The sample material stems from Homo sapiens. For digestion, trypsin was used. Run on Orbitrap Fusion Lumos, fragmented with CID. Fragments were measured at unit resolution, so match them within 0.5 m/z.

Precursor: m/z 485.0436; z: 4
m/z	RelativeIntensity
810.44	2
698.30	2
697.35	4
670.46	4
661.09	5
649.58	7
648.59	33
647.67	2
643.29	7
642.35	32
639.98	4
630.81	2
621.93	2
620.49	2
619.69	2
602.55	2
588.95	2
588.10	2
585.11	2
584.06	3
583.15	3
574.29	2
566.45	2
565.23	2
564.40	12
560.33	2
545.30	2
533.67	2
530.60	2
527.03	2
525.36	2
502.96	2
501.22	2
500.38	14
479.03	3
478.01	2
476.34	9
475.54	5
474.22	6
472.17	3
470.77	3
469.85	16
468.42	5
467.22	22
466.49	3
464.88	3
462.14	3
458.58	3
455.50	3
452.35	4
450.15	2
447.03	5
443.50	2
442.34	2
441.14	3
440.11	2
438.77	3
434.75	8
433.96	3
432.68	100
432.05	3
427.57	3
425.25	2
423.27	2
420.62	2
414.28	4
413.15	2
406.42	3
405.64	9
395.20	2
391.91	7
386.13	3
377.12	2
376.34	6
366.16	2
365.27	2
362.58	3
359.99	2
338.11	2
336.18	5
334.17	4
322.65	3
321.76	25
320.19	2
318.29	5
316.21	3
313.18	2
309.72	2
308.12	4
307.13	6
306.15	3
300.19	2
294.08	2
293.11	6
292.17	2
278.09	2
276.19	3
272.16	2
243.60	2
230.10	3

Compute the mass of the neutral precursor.
The expression (m/z − 1.00728) × 4 evaluates to 1936.145 Da.

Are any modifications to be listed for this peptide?
Yes. Mods: a TMT 6/10/11-plex tag on K9.

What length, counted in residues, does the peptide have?
It contains 15 residues.

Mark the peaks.
- y(4), 474.22
- y(5) +A, 545.30
- y(6) +P, 642.35
- y(6)++, 321.76
- y(7)++ +K(tmt), 500.38
- y(8)++ +Q, 564.40
- b(7)++, 405.64
- b(8)++ +Q, 469.85
- b(9)++ +K(tmt), 648.59
- b(9)+++, 432.68
- y(6) M+1, 643.29

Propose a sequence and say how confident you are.
VLHYLAIQK(tmt)PADLAR (confidence 98%)

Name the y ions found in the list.
y4, y5, y6, y7 and y8.